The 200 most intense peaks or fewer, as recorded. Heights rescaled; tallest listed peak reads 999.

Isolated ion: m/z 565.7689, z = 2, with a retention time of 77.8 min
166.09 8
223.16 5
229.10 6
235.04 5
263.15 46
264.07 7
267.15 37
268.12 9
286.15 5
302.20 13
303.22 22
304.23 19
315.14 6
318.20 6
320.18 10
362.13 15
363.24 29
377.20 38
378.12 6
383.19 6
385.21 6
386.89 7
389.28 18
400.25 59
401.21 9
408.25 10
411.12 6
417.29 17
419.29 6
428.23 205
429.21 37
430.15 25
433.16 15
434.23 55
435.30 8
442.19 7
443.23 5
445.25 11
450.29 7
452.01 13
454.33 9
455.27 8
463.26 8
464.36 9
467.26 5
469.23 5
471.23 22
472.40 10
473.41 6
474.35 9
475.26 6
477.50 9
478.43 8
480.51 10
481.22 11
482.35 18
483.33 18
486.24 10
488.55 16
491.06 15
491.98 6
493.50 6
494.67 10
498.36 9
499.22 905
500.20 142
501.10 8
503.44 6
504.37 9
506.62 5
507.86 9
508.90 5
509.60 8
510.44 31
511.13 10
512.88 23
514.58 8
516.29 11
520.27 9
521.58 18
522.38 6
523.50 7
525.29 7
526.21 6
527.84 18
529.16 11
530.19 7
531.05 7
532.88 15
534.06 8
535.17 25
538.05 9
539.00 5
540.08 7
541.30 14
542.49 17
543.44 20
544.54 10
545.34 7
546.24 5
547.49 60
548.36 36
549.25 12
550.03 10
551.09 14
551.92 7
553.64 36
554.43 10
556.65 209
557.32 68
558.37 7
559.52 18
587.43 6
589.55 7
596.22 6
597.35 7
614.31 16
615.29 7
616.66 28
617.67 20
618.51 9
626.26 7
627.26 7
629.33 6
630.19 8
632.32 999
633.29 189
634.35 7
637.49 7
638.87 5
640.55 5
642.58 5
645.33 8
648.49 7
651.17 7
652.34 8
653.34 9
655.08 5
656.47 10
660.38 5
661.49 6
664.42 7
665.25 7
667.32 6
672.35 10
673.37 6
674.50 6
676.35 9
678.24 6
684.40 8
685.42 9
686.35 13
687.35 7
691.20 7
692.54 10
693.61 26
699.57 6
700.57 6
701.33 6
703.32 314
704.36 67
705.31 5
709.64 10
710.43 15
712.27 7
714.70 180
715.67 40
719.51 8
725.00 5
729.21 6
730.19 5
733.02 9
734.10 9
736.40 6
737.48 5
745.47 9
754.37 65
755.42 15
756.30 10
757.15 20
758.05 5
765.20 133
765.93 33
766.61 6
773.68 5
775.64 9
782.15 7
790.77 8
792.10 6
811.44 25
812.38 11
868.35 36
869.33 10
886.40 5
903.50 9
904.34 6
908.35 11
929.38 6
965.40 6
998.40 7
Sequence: C(cam)GPLAPGTGGPF, 99%
PTMs: carbamidomethylation on C1 | Error: +0.5 ppm | Matched intensity: 60% | Bonds covered: 6 of 11 | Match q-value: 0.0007 | From protein: IgGFc-binding protein (FCGBP, Q9Y6R7) | Organism: Homo sapiens | Observed mass: 1129.523 Da | Residues the ladder does not order: C1-L4, G7-T8, P11-F12
Ion assignments: 263.15: y2 | 377.20: y4 | 535.17: y6 | 632.32: y7 | 703.32: y8 | 428.23: b4 | 499.22: b5 | 754.37: b8 | 811.44: b9 | 868.35: b10 | 400.25: a4 | 471.23: a5 | 556.65: p-H2O++ | 378.12: y4 isotope | 429.21: b4 isotope | 500.20: b5 isotope | 633.29: y7 isotope | 704.36: y8 isotope | 755.42: b8 isotope | 812.38: b9 isotope | 869.33: b10 isotope

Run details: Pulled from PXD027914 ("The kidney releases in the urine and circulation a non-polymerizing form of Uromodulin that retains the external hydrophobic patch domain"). This one is from Homo sapiens. Recorded for this sample: method: Orbitrap Fusion Lumos, chymotrypsin digest, CID. Peptides were produced with chymotrypsin as the protease. Frag. method: CID. Expect fragment mass errors of up to 0.5 m/z.